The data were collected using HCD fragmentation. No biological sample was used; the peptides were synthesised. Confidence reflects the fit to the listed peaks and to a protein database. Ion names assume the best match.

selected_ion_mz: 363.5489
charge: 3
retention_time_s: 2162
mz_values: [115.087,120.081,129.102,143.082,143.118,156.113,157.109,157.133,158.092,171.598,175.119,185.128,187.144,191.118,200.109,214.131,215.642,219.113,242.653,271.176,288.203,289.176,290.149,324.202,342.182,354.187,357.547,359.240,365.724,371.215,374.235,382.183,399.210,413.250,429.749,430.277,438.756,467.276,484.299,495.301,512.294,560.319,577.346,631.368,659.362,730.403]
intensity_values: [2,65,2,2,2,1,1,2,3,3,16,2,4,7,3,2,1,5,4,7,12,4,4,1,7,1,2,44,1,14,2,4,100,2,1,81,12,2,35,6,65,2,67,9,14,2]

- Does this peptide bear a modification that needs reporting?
  No, nothing to report.

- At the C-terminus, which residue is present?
  The residue is arginine (R).

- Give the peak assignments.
  b4 at 399.210, y4 at 430.277, y5 at 577.346, b5 at 512.294, imm. F at 120.081, y3 at 359.240, a5 at 484.299, y1 at 175.119, b6 at 659.362, a4 at 371.215, y2 at 288.203, a6 at 631.368, int FA-CO at 191.118, y2-NH3 at 271.176, int FA at 219.113, y5 2+ at 289.176, b4-NH3 at 382.183, int FAA at 290.149, b4 2+ at 200.109, y1-NH3 at 158.092, b3 2+ at 171.598, b7 at 730.403, y5-NH3 at 560.319, int AL at 185.128, y4-NH3 at 413.250, int AL-CO at 157.133, b2 at 214.131, int AA-CO at 115.087, int AA at 143.082, precursor-H2O 3+ at 357.547, y8-NH3 2+ at 429.749, y4 2+ at 215.642, y1-H2O at 157.109

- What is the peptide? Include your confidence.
  RGQGLFAALR, 0.99